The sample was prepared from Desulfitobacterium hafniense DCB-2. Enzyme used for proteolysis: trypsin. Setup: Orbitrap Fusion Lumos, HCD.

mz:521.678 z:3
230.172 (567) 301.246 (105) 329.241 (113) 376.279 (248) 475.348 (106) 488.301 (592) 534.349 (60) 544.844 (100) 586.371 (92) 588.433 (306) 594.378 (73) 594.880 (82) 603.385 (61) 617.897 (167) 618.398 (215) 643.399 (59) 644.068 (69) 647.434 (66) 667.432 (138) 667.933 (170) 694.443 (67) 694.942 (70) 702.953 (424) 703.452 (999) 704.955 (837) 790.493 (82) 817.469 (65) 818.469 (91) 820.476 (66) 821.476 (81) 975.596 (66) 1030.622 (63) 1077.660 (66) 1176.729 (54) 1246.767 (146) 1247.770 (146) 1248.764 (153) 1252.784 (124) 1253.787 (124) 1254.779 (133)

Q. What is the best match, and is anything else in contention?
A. {"(+229.16)-VSK(+229.16)SDLVK(+229.16)": "99%"}

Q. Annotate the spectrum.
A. 230.172 whole tag, 301.246 a1, 329.241 b1, 376.279 y1, 475.348 y2, 488.301 b5^2, 544.844 b6^2, 588.433 y3, 594.378 b7^2, 594.880 b7^2 iso1, 617.897 y7^2, 618.398 y7^2 iso1, 790.493 y5, 975.596 b5